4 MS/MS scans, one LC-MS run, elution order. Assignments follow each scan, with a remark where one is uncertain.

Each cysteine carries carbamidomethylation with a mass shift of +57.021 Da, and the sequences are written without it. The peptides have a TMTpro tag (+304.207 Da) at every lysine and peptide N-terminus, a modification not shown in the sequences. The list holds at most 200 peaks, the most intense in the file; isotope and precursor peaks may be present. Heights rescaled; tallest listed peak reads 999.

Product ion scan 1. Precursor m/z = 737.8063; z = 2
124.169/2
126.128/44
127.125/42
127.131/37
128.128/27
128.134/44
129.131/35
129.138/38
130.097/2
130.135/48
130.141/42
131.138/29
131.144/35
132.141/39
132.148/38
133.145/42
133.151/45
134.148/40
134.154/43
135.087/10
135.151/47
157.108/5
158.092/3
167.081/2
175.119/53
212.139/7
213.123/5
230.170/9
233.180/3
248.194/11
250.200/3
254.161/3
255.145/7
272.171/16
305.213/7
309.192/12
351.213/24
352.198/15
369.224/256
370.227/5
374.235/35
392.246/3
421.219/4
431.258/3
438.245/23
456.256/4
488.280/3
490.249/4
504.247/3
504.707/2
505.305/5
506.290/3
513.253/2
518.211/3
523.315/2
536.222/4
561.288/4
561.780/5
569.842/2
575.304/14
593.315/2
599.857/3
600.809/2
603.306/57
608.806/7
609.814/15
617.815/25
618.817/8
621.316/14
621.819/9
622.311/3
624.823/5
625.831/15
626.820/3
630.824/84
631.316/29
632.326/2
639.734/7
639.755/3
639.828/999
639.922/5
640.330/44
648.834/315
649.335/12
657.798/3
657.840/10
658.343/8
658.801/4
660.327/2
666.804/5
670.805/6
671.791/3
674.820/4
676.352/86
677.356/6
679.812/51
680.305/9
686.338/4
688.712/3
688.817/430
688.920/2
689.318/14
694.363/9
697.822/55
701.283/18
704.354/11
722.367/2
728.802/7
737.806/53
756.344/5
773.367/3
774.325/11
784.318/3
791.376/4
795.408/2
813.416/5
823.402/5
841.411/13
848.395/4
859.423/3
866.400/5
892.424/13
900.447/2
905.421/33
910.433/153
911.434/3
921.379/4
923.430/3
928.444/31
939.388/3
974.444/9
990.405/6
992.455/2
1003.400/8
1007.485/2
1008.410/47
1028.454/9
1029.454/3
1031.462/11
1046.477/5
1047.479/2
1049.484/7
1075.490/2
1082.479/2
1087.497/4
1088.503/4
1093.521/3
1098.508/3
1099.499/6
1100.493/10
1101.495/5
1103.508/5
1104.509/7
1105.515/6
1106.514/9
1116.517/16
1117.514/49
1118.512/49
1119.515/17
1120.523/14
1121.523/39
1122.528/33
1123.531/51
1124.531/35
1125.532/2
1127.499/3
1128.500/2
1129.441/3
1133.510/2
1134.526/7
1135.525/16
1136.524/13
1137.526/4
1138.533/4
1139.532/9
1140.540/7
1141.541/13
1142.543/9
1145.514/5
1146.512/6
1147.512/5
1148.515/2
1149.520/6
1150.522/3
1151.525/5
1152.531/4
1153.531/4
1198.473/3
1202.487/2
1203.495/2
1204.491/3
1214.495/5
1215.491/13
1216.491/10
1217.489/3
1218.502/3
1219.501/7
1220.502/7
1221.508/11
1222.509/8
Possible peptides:
1. S[Phospho]GGDTHS[Phospho]PPR (prob. 99%)
Formula: C48[13C]7H90N16[15N]2O25P2
Intensity explained: 41%
Stretches of unproven order: G2-D4, T5-H6
Peak assignments:
175.119 → y1
272.171 → y2
369.224 → y3
536.222 → y4
774.325 → y6
1003.400 → y9
701.283 → b4
939.388 → b6
157.108 → y1-H2O
158.092 → y1-NH3
254.161 → y2-H2O
255.145 → y2-NH3
351.213 → y3-H2O
352.198 → y3-NH3
438.245 → y4-H3PO4
518.211 → y4-H2O
575.304 → y5-H3PO4
676.352 → y6-H3PO4
791.376 → y7-H3PO4
848.395 → y8-H3PO4
905.421 → y9-H3PO4
431.258 → b2-H3PO4
488.280 → b3-H3PO4
603.306 → b4-H3PO4
704.354 → b5-H3PO4
784.318 → b5-H2O
841.411 → b6-H3PO4
921.379 → b6-H2O
1008.410 → b7-H3PO4
504.707 → b7-H3PO4 2+
688.817 → parent-H3PO4 2+
728.802 → parent-H2O 2+
737.806 → parent 2+
305.213 → intact tag
126.128 → tag reporter
127.125 → tag reporter
127.131 → tag reporter
128.128 → tag reporter
128.134 → tag reporter
129.131 → tag reporter
129.138 → tag reporter
130.135 → tag reporter
130.141 → tag reporter
131.138 → tag reporter
131.144 → tag reporter
132.141 → tag reporter
132.148 → tag reporter
133.145 → tag reporter
133.151 → tag reporter
134.148 → tag reporter
134.154 → tag reporter
135.151 → tag reporter
370.227 → y3 isotope
677.356 → y6-H3PO4 isotope
689.318 → parent-H3PO4 2+ isotope

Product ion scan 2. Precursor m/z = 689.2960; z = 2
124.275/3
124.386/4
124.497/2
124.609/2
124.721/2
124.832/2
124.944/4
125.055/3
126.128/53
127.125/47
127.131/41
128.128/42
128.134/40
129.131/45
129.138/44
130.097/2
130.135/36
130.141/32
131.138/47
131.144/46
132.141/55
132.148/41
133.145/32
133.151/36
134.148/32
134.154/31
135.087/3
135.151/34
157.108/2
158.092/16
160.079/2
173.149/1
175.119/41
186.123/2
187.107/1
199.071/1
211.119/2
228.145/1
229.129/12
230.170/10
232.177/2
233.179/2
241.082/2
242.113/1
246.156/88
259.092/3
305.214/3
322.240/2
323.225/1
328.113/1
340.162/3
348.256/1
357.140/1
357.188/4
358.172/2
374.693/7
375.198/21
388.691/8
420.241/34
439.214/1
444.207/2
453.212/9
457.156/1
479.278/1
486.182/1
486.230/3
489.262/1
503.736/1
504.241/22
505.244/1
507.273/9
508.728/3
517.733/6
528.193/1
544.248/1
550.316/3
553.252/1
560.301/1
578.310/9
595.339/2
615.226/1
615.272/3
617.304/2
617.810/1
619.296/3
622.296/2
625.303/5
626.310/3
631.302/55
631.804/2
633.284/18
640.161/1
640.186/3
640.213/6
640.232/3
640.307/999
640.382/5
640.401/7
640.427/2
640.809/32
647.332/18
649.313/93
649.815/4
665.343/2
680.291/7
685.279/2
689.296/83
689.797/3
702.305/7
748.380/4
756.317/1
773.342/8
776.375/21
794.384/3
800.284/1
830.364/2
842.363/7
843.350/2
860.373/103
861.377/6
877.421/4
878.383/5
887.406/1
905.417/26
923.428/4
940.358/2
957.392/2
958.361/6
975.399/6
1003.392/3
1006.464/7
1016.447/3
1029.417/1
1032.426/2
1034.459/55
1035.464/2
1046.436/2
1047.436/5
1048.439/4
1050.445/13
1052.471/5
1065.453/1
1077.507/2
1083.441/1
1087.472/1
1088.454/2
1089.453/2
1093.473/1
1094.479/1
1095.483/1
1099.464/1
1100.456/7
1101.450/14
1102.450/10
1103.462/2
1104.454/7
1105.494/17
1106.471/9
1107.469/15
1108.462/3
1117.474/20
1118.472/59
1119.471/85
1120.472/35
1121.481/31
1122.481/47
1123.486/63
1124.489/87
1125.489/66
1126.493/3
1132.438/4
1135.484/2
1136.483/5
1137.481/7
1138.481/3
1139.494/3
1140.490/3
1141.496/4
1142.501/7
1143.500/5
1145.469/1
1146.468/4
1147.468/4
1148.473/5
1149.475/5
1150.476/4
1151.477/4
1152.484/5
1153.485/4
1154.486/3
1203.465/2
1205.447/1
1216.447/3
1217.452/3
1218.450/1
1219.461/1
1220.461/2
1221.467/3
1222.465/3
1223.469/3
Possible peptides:
1. DSAS[Phospho]EEEAR (prob. 55%)
2. DS[Phospho]ASEEEAR (prob. 45%)
Peak assignments under the best match:
175.119 → y1
246.156 → y2
375.198 → y3
504.241 → y4
633.284 → y5
800.284 → y6
420.241 → b1
507.273 → b2
578.310 → b3
1003.392 → b6
1132.438 → b7
1203.465 → b8
157.108 → y1-H2O
158.092 → y1-NH3
228.145 → y2-H2O
229.129 → y2-NH3
357.188 → y3-H2O
358.172 → y3-NH3
486.230 → y4-H2O
615.272 → y5-H2O
702.305 → y6-H3PO4
773.342 → y7-H3PO4
860.373 → y8-H3PO4
489.262 → b2-H2O
560.301 → b3-H2O
647.332 → b4-H3PO4
776.375 → b5-H3PO4
905.417 → b6-H3PO4
1034.459 → b7-H3PO4
1105.494 → b8-H3PO4
479.278 → a2
550.316 → a3
975.399 → a6
640.307 → parent-H3PO4 2+
680.291 → parent-H2O 2+
689.296 → parent 2+
241.082 → int(EE-H2O)
259.092 → int(EE)
305.214 → intact tag
126.128 → tag reporter
127.125 → tag reporter
127.131 → tag reporter
128.128 → tag reporter
128.134 → tag reporter
129.131 → tag reporter
129.138 → tag reporter
130.135 → tag reporter
130.141 → tag reporter
131.138 → tag reporter
131.144 → tag reporter
132.141 → tag reporter
132.148 → tag reporter
133.145 → tag reporter
133.151 → tag reporter
134.148 → tag reporter
134.154 → tag reporter
135.151 → tag reporter
505.244 → y4 isotope
689.797 → parent 2+ isotope
861.377 → y8-H3PO4 isotope
1035.464 → b7-H3PO4 isotope

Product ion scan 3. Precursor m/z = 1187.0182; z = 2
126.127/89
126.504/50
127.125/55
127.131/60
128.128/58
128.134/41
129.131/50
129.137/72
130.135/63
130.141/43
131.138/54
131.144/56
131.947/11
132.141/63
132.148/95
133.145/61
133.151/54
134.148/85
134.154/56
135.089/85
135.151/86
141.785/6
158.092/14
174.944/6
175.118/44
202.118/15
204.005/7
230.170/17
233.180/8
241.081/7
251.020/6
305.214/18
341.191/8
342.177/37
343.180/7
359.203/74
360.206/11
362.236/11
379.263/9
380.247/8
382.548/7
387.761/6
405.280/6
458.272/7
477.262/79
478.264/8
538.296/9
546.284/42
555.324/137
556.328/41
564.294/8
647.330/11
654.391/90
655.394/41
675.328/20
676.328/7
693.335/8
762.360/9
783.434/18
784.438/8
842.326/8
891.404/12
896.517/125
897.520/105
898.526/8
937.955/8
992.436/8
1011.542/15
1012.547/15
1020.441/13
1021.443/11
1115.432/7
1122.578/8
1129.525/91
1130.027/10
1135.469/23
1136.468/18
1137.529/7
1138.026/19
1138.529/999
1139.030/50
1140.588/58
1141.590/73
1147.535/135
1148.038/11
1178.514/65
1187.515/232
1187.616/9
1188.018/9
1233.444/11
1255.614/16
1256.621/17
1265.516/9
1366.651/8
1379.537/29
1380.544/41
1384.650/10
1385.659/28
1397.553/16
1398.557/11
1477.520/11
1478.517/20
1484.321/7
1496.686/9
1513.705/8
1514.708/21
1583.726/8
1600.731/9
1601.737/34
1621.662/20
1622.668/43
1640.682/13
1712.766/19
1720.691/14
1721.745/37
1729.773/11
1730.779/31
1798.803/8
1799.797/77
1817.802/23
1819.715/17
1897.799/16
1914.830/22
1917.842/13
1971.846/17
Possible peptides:
1. GDS[Phospho]ESEEDEDLEVPVPSR (prob. 98%)
Formula: C88[13C]7H151N22[15N]2O44P
Intensity explained: 52%
Stretches of unproven order: P16-S17
Peak assignments:
175.118 → y1
359.203 → y3
458.272 → y4
555.324 → y5
654.391 → y6
783.434 → y7
896.517 → y8
1011.542 → y9
1140.588 → y10
1255.614 → y11
1384.650 → y12
1513.705 → y13
1600.731 → y14
1729.773 → y15
362.236 → b1
477.262 → b2
1233.444 → b8
1477.520 → b10
158.092 → y1-NH3
341.191 → y3-H2O
342.177 → y3-NH3
538.296 → y5-NH3
1122.578 → y10-H2O
1366.651 → y12-H2O
1798.803 → y16-H3PO4
546.284 → b3-H3PO4
675.328 → b4-H3PO4
762.360 → b5-H3PO4
842.326 → b5-H2O
891.404 → b6-H3PO4
1020.441 → b7-H3PO4
1135.469 → b8-H3PO4
1379.537 → b10-H3PO4
1621.662 → b12-H3PO4
1138.026 → parent-H3PO4 2+
305.214 → intact tag
126.127 → tag reporter
127.125 → tag reporter
127.131 → tag reporter
128.128 → tag reporter
128.134 → tag reporter
129.131 → tag reporter
129.137 → tag reporter
130.135 → tag reporter
130.141 → tag reporter
131.138 → tag reporter
131.144 → tag reporter
132.141 → tag reporter
132.148 → tag reporter
133.145 → tag reporter
133.151 → tag reporter
134.148 → tag reporter
134.154 → tag reporter
135.151 → tag reporter
343.180 → y3-NH3 isotope
360.206 → y3 isotope
478.264 → b2 isotope
556.328 → y5 isotope
655.394 → y6 isotope
676.328 → b4-H3PO4 isotope
784.438 → y7 isotope
897.520 → y8 isotope
898.526 → y8 2nd isotope
1012.547 → y9 isotope
1021.443 → b7-H3PO4 isotope
1136.468 → b8-H3PO4 isotope
1141.590 → y10 isotope
1256.621 → y11 isotope
1380.544 → b10-H3PO4 isotope

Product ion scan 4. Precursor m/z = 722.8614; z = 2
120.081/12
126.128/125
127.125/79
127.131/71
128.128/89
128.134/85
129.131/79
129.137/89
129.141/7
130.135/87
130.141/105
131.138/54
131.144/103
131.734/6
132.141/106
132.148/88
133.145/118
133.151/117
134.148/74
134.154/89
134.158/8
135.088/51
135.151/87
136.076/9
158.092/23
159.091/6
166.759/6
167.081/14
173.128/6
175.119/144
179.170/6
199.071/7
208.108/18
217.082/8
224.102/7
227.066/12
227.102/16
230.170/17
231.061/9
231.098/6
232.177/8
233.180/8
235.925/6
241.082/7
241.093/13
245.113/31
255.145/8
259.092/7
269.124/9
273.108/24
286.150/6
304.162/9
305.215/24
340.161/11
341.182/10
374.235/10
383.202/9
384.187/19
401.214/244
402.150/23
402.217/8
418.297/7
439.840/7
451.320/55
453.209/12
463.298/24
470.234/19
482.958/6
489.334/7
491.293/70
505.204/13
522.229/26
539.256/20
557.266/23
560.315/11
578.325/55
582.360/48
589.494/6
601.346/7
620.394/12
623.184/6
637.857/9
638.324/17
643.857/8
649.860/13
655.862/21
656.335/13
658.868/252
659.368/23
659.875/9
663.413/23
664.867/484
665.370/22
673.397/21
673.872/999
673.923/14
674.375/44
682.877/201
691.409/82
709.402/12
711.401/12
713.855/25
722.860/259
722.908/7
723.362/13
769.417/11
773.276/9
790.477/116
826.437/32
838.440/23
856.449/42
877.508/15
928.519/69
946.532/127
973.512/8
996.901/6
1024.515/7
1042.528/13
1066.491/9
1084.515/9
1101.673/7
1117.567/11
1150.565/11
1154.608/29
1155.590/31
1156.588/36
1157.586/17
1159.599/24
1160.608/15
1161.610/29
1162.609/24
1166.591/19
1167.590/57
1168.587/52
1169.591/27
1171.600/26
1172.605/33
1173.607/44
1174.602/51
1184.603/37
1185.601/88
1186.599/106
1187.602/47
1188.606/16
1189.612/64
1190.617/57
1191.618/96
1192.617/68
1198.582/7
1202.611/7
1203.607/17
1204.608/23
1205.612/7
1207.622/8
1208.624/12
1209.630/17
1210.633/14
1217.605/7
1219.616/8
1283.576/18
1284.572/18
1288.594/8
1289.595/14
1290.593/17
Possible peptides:
1. WSIVSS[Phospho]PER (prob. 99%)
Formula: C55[13C]7H99N14[15N]2O21P
Intensity explained: 56%
Stretches of unproven order: none
Peak assignments:
175.119 → y1
304.162 → y2
401.214 → y3
491.293 → b1
578.325 → b2
691.409 → b3
790.477 → b4
877.508 → b5
158.092 → y1-NH3
286.150 → y2-H2O
383.202 → y3-H2O
384.187 → y3-NH3
470.234 → y4-H3PO4
557.266 → y5-H3PO4
656.335 → y6-H3PO4
769.417 → y7-H3PO4
856.449 → y8-H3PO4
560.315 → b2-H2O
673.397 → b3-H2O
946.532 → b6-H3PO4
463.298 → a1
663.413 → a3
673.872 → parent-H3PO4 2+
713.855 → parent-H2O 2+
722.860 → parent 2+
227.102 → int(PE)
159.091 → imm(W)
305.215 → intact tag
126.128 → tag reporter
127.125 → tag reporter
127.131 → tag reporter
128.128 → tag reporter
128.134 → tag reporter
129.131 → tag reporter
129.137 → tag reporter
129.141 → tag reporter
130.135 → tag reporter
130.141 → tag reporter
131.138 → tag reporter
131.144 → tag reporter
132.141 → tag reporter
132.148 → tag reporter
133.145 → tag reporter
133.151 → tag reporter
134.148 → tag reporter
134.154 → tag reporter
134.158 → tag reporter
135.151 → tag reporter
402.217 → y3 isotope
674.375 → parent-H3PO4 2+ isotope
723.362 → parent 2+ isotope

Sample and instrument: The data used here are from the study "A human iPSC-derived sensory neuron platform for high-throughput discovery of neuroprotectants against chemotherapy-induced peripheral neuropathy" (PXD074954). Species of origin: Homo sapiens. Sample details: run type: fraction series; extract: Fe-NTA phosphopeptide enrichment; fraction: 5. Digestion enzyme: trypsin. Instrument and fragmentation method: Orbitrap Ascend, HCD.